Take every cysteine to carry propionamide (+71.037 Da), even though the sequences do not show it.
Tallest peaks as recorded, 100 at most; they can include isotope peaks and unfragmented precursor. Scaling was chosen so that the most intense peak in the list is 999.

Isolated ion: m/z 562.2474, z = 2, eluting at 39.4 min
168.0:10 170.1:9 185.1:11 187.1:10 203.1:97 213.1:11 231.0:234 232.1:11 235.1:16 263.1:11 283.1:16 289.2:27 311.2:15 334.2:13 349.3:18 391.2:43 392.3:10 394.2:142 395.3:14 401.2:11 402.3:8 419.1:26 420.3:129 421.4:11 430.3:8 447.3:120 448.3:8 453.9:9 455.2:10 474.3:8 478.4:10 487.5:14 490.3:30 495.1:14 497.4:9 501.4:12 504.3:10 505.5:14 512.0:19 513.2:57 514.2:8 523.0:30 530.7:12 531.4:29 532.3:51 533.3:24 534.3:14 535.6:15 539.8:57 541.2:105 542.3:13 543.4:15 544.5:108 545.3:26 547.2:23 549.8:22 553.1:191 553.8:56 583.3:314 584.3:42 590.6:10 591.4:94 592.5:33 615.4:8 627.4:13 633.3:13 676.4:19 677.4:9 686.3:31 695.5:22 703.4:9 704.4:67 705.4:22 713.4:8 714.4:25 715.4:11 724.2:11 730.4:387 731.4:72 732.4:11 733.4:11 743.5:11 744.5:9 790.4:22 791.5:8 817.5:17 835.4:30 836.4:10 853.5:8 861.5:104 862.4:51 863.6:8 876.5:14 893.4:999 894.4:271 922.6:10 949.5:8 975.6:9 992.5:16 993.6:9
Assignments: 289.2 [y2 +NR]; 420.3 [y3 +M]; 583.3 [y4 +Y]; 730.4 [y5 +F]; 893.4 [y6 +Y]; 447.3 [y6++]; 231.0 [b2 +TE]; 394.2 [b3 +Y]; 541.2 [b4 +F]; 704.4 [b5 +Y]; 835.4 [b6 +M]; 686.3 [b5-H2O]; 203.1 [a2]; 513.2 [a4]; 553.1 [parent-H2O++]; 395.3 [b3 isotope]; 421.4 [y3 isotope]; 542.3 [b4 isotope]; 584.3 [y4 isotope]; 705.4 [b5 isotope]; 731.4 [y5 isotope]; 836.4 [b6 isotope]; 894.4 [y6 isotope]
Rank 1: TEYFYMNR - very strong, 99%
Formula: C51H70N12O15S; Calculated monoisotopic mass: 1122.4804 Da; Share of listed intensity explained: 69%; Bond coverage: 5 of 7; Residues the ladder does not order: T1-E2, N7-R8

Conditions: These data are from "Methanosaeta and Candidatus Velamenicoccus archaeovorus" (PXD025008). Conditions of this sample: run type: fraction series; organism: Methanosaeta and Candidatus Velamenicoccus archaeovorus (enrichment culture); material: cells; medium: methanogenic medium with limonene as carbon source; extract: 10 000 S pellet (10kS cells); fraction: gel slice 04. Cleavage enzyme: trypsin. Mass spectrometer: LTQ Orbitrap Velos. Fragmentation method: CID. Fragment masses are of low resolution, good to about 0.5 m/z.